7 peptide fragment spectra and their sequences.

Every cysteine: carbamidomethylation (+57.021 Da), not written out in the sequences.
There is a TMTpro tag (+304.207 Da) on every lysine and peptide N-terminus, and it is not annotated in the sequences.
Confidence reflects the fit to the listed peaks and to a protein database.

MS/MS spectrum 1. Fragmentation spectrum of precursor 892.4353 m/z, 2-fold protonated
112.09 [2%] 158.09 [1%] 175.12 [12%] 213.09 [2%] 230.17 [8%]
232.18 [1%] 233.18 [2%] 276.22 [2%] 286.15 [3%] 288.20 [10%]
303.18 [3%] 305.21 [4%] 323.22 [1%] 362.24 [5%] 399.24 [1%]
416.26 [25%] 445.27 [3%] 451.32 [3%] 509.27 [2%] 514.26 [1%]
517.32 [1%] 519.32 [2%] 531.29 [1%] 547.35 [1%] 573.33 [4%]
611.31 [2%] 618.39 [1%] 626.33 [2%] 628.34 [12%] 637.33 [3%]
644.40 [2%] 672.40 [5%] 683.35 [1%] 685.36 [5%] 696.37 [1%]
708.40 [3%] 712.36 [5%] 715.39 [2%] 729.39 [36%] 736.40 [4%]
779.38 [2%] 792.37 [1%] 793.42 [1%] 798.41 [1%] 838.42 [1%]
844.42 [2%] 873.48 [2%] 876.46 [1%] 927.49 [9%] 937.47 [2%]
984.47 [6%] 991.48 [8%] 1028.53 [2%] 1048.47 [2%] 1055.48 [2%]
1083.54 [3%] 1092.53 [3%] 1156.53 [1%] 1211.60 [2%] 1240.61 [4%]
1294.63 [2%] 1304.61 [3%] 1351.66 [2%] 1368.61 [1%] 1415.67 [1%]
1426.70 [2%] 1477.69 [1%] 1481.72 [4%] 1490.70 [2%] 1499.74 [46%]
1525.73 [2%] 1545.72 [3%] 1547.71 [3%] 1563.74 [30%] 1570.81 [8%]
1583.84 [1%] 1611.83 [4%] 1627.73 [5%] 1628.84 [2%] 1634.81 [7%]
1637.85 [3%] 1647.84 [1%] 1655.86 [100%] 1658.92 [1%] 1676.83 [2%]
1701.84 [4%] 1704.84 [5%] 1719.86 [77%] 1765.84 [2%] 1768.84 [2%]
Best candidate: GM[Oxidation]QVGM[Oxidation]DTPDIQR
Chance of being right: 99%
Not ruled out: none in contention
Modified residues: oxidation on M2 and oxidation on M6; Precursor mass error: -0.3 ppm; Protein: Nebulette isoform X1 (NEBL, A0A9F2NVJ8); Position in protein: 533-545; Protein's organism: Python bivittatus; Precursor neutral mass: 1782.856 Da
Fragment annotation: 112.09 is R-NH3 immonium, 158.09 is y1-NH3, 175.12 is y1, 286.15 is y2-NH3, 303.18 is y2, 305.21 is cleaved tag, 362.24 is b1, 399.24 is y3-NH3, 416.26 is y3, 445.27 is b2-CH4SO, 509.27 is b2, 514.26 is y4-NH3, 531.29 is y4, 573.33 is b3-CH4SO, 611.31 is y5-NH3, 628.34 is y5, 637.33 is b3, 672.40 is b4-CH4SO, 708.40 is a4, 712.36 is y6-NH3, 729.39 is y6, 736.40 is b4, 793.42 is b5, 844.42 is y7, 876.46 is b6-CH4SO, 984.47 is y9-CH4SO, 991.48 is b7-CH4SO, 1048.47 is y9, 1055.48 is b7, 1083.54 is y10-CH4SO, 1092.53 is b8-CH4SO, 1156.53 is b8, 1211.60 is y11-CH4SO, 1304.61 is b10-CH4SO, 1368.61 is b10

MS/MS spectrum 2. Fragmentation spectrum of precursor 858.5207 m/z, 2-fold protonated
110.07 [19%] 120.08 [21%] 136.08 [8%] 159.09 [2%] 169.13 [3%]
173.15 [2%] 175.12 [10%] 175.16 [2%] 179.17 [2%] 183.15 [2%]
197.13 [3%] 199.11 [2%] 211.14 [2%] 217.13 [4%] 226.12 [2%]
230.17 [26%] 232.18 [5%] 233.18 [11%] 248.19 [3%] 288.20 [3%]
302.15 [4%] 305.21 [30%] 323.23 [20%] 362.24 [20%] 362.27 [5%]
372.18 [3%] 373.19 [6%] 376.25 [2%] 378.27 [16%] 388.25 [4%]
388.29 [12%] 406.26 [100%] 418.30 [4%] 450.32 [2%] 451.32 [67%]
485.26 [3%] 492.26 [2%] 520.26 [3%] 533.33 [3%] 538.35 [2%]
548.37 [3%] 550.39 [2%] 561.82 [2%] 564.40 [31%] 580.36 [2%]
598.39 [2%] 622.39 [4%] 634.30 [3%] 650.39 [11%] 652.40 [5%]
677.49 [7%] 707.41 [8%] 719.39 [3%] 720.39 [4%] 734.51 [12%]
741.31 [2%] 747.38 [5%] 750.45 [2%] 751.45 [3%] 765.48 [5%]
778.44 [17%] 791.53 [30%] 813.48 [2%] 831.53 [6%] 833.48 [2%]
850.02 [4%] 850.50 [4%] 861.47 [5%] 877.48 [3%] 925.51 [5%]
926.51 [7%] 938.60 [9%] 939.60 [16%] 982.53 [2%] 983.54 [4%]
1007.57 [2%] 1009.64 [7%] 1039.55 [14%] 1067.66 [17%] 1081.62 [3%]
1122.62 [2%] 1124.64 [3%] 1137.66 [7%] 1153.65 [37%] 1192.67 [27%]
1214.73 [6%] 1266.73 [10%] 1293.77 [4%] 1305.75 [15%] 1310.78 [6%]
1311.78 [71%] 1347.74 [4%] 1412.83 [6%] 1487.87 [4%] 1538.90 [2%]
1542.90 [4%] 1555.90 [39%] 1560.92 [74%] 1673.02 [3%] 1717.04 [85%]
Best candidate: TPFGAFGGLLK
Chance of being right: 99%
Not ruled out: none in contention
Modified residues: only the fixed ones; Precursor mass error: +0.1 ppm; Protein: 3-ketoacyl-CoA thiolase, mitochondrial (ACAA2, A0A9F2QY39); Position in protein: 15-25; Protein's organism: Python bivittatus; Precursor neutral mass: 1715.027 Da
Fragment annotation: 120.08 is F immonium, 302.15 is internal PFG, 305.21 is cleaved tag, 373.19 is internal PFGA, 378.27 is a1, 406.26 is b1, 451.32 is y1, 520.26 is internal PFGAF, 564.40 is y2, 622.39 is a3, 650.39 is b3, 677.49 is y3, 707.41 is b4, 734.51 is y4, 750.45 is a5, 778.44 is b5, 791.53 is y5, 850.02 is parent-NH3(2+), 925.51 is b6, 938.60 is y6, 982.53 is b7, 1009.64 is y7, 1039.55 is b8, 1310.78 is y10

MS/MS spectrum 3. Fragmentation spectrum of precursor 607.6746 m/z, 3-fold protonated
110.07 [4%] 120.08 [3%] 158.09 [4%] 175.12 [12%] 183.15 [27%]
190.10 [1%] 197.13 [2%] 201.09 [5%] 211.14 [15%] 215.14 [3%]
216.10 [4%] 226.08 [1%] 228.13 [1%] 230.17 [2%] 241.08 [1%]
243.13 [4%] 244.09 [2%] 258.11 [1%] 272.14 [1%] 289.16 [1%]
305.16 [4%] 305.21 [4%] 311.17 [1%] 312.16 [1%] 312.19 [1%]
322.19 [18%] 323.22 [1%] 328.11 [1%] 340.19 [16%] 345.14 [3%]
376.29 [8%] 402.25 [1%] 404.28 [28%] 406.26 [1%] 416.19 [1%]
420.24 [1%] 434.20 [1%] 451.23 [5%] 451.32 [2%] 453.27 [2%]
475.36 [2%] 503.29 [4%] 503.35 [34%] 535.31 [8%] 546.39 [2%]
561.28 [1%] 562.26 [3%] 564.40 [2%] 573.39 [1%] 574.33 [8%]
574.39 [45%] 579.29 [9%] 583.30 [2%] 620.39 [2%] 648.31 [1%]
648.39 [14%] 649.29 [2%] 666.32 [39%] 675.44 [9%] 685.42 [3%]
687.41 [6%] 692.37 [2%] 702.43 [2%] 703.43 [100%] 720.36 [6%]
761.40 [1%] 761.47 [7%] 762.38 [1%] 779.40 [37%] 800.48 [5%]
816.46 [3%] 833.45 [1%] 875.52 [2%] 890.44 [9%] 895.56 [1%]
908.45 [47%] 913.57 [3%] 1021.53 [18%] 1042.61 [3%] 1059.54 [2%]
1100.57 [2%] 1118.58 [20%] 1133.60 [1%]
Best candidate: VVAEPLELSQEFR
Chance of being right: 99%
Not ruled out: none in contention
Modified residues: only the fixed ones; Precursor mass error: +0.8 ppm; Protein: NADH dehydrogenase [ubiquinone] iron-sulfur protein 3, mitochondrial (NDUFS3, A0A9F2W8B6); Position in protein: 211-223; Protein's organism: Python bivittatus; Precursor neutral mass: 1820.002 Da
Fragment annotation: 120.08 is F immonium, 158.09 is y1-NH3, 175.12 is y1, 183.15 is internal PL-CO, 201.09 is internal AE, 211.14 is internal PL, 215.14 is internal LE-CO, 216.10 is internal SQ, 243.13 is internal LE, 258.11 is internal QE, 305.16 is y2-NH3, 305.21 is cleaved tag, 322.19 is y2, 340.19 is internal EPL, 345.14 is internal SQE, 376.29 is a1, 404.28 is b1, 434.20 is y3-NH3, 451.23 is y3, 453.27 is internal PLEL, 475.36 is a2, 503.35 is b2, 546.39 is a3, 561.28 is y4-H2O, 562.26 is y4-NH3, 574.39 is b3, 579.29 is y4, 648.31 is y5-H2O, 649.29 is y5-NH3, 666.32 is y5, 675.44 is a4, 685.42 is b4-H2O, 703.43 is b4, 761.40 is y6-H2O, 762.38 is y6-NH3, 779.40 is y6, 800.48 is b5, 890.44 is y7-H2O, 895.56 is b6-H2O, 908.45 is y7, 913.57 is b6, 1021.53 is y8, 1042.61 is b7, 1100.57 is y9-H2O, 1118.58 is y9

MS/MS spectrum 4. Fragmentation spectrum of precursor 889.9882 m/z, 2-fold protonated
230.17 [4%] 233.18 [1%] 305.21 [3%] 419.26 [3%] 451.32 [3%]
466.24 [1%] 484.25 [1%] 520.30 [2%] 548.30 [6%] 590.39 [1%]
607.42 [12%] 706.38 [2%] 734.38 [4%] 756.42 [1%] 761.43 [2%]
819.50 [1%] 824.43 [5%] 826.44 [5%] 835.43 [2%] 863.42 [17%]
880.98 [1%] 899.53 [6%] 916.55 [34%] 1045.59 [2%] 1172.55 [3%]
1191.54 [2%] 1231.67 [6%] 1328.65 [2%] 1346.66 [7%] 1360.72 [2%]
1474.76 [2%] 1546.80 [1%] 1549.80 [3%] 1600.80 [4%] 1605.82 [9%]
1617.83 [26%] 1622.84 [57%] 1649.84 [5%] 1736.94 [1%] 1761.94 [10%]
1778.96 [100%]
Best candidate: NEWEPPDRK
Chance of being right: 99%
Not ruled out: none in contention
Modified residues: only the fixed ones; Precursor mass error: +0.6 ppm; Protein: Sorbin and SH3 domain-containing protein 2 isoform X1 (SORBS2, A0A9F5MUI1); Position in protein: 505-513; Protein's organism: Python bivittatus; Precursor neutral mass: 1777.962 Da
Fragment annotation: 305.21 is cleaved tag, 419.26 is b1, 451.32 is y1, 466.24 is internal PPDR, 520.30 is a2, 548.30 is b2, 590.39 is y2-NH3, 607.42 is y2, 706.38 is a3, 734.38 is b3, 819.50 is y4, 835.43 is a4, 863.42 is b4, 880.98 is parent-H2O(2+), 899.53 is y5-NH3, 916.55 is y5, 1045.59 is y6, 1172.55 is b7, 1231.67 is y7, 1328.65 is b8, 1360.72 is y8, 1778.96 is parent

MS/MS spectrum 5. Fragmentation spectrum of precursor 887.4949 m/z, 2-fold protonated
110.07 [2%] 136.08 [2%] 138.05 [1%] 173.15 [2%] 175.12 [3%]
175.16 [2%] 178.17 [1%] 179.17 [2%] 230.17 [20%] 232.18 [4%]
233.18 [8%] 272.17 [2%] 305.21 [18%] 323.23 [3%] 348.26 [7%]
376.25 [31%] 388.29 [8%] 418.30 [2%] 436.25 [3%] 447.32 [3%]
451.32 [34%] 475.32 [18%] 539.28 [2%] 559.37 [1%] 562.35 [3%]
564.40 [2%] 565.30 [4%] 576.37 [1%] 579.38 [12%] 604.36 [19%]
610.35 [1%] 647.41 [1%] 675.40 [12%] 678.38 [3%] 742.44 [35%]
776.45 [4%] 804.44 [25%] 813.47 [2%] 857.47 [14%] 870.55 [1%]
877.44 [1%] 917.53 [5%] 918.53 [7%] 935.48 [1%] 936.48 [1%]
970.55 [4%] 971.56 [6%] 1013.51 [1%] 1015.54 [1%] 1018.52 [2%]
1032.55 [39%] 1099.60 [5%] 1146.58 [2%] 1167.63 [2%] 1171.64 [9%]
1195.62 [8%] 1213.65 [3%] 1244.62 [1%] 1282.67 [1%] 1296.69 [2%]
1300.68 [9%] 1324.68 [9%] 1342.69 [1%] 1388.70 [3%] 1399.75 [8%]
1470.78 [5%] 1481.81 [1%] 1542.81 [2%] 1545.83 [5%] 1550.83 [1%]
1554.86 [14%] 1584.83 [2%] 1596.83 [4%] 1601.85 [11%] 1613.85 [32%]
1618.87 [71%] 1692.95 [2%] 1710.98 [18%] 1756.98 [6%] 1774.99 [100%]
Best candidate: AVEAELDYQK
Chance of being right: 99%
Not ruled out: none in contention
Modified residues: only the fixed ones; Precursor mass error: -3.0 ppm; Protein: Disheveled-associated activator of morphogenesis 2 (LOC103064625, A0A9F3W0I6); Position in protein: 853-862; Protein's organism: Python bivittatus; Precursor neutral mass: 1772.975 Da
Fragment annotation: 136.08 is Y immonium, 305.21 is cleaved tag, 348.26 is a1, 376.25 is b1, 447.32 is a2, 451.32 is y1, 475.32 is b2, 562.35 is y2-NH3, 576.37 is a3, 579.38 is y2, 604.36 is b3, 647.41 is a4, 675.40 is b4, 742.44 is y3, 776.45 is a5, 804.44 is b5, 857.47 is y4, 917.53 is b6, 970.55 is y5, 1032.55 is b7, 1099.60 is y6, 1167.63 is a8, 1195.62 is b8

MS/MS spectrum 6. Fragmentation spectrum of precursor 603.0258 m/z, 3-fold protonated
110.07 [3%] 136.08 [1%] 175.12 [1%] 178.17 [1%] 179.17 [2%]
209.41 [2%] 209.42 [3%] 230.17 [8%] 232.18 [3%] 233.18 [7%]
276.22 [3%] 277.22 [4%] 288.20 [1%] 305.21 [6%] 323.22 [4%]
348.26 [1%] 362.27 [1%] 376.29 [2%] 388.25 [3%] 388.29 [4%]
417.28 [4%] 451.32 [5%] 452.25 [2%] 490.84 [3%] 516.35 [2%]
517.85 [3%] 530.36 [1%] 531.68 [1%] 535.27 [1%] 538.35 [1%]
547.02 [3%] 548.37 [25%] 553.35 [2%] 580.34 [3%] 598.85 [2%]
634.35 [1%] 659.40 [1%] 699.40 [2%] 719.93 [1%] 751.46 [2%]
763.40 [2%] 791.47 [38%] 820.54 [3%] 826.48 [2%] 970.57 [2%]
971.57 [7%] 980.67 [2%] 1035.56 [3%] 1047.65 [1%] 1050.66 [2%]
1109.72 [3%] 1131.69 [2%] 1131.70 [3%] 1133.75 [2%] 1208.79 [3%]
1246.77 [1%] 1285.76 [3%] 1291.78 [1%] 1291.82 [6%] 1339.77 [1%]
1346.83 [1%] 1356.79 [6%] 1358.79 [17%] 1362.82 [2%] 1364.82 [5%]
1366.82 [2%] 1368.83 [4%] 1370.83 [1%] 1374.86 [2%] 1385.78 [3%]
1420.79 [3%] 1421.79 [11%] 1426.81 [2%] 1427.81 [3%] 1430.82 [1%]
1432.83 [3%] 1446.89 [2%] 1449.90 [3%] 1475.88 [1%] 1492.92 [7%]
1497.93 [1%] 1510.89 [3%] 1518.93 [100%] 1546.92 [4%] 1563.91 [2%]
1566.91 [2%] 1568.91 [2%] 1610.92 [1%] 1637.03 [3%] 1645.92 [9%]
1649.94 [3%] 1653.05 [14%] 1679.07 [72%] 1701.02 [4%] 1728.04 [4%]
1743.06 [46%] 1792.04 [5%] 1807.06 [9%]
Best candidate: M[Oxidation]M[Oxidation]VEKPK
Chance of being right: 90%
Not ruled out: none in contention
Modified residues: oxidation on M1 and oxidation on M2; Precursor mass error: -0.5 ppm; Protein: CapZ-interacting protein-like (LOC103068188, A0A9F2RA12); Position in protein: 25-31; Protein's organism: Python bivittatus; Precursor neutral mass: 1806.056 Da
Fragment annotation: 305.21 is cleaved tag, 451.32 is y1, 452.25 is b1, 490.84 is y3(2+), 530.36 is y2-H2O, 548.37 is y2, 634.35 is b3-CH4SO, 763.40 is b4-CH4SO, 980.67 is y3, 1109.72 is y4, 1208.79 is y5, 1291.82 is y6-CH4SO, 1807.06 is parent

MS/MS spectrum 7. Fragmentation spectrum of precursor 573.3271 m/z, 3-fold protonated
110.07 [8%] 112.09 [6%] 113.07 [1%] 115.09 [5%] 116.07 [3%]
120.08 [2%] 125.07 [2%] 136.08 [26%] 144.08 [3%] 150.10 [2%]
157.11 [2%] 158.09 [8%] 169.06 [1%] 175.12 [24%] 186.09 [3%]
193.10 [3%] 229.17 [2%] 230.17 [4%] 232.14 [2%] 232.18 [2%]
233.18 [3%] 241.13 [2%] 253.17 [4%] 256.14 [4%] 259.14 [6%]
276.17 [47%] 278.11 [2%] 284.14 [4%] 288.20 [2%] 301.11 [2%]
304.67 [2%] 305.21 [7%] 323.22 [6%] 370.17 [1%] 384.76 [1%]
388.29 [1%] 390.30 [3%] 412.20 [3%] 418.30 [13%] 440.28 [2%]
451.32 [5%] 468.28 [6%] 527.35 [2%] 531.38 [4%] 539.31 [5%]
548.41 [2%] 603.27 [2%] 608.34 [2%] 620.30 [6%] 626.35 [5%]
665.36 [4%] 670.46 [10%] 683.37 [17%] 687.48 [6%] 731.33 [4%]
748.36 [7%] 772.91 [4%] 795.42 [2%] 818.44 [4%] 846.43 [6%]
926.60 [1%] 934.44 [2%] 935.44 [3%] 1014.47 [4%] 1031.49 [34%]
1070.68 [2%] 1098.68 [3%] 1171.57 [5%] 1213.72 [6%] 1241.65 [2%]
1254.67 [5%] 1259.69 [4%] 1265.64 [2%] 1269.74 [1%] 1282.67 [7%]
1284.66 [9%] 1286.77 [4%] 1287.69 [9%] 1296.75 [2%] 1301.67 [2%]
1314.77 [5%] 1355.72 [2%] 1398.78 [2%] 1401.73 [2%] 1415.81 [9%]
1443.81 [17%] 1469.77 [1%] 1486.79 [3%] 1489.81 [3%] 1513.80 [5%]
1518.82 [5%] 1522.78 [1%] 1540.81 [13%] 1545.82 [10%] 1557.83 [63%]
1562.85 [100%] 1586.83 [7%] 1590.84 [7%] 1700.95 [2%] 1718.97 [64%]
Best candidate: ILRPWQNTETR
Chance of being right: 99%
Not ruled out: none in contention
Modified residues: only the fixed ones; Precursor mass error: -0.1 ppm; Protein: Branchpoint-bridging protein (SF1, A0A9F2R402); Position in protein: 235-245; Protein's organism: Python bivittatus; Precursor neutral mass: 1716.959 Da
Fragment annotation: 112.09 is R-NH3 immonium, 157.11 is y1-H2O, 158.09 is y1-NH3, 175.12 is y1, 259.14 is y2-NH3, 276.17 is y2, 305.21 is cleaved tag, 390.30 is a1, 412.20 is internal PWQ, 418.30 is b1, 531.38 is b2, 603.27 is y5-NH3, 620.30 is y5, 670.46 is b3-NH3, 687.48 is b3, 731.33 is y6-NH3, 748.36 is y6, 934.44 is y7, 1014.47 is y8-NH3, 1031.49 is y8, 1070.68 is a6, 1098.68 is b6, 1282.67 is y10-H2O

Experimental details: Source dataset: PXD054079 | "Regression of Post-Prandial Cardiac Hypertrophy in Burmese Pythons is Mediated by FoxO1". Sample species: Python bivittatus. Digestion protease: trypsin. Spectrometer: Q Exactive HF-X. Fragment peaks have been charge-reduced to 1+ wherever their charge could be determined.